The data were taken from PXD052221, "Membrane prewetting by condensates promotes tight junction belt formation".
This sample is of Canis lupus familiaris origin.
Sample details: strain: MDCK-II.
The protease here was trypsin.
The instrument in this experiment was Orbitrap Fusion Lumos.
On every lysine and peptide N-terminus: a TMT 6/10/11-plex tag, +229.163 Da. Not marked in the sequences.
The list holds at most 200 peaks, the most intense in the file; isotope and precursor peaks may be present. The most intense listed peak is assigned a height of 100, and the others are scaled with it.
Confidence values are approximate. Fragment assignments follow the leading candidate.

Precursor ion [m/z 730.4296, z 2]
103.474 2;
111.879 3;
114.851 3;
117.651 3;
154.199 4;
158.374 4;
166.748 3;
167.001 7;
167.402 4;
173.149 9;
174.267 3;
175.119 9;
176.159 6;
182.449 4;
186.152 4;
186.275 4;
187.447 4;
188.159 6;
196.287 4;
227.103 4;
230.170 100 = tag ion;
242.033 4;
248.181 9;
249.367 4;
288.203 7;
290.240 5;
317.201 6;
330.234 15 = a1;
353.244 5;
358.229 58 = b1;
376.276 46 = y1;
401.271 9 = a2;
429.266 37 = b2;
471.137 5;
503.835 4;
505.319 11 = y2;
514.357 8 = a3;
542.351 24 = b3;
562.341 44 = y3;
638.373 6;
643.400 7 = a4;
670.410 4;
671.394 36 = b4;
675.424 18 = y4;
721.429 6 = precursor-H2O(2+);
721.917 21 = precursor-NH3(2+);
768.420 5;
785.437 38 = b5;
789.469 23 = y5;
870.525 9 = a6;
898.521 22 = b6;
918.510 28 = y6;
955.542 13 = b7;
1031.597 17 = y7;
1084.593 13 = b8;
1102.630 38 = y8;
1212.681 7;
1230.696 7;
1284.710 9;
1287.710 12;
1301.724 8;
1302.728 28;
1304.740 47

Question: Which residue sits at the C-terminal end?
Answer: Lysine, K.

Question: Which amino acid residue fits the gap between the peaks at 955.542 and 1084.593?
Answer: The two peaks differ by 129.051; this matches glutamate (E), residue mass 129.043.

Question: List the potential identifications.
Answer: QALENLGEK
ID confidence: 99%

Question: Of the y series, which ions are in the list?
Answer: y1, y2, y3, y4, y5, y6, y7 and y8.

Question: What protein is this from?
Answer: Condensin complex subunit 1 (NCAPD2, A0A8P0PHH9), residues 894 to 902.

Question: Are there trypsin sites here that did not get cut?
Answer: No missed sites.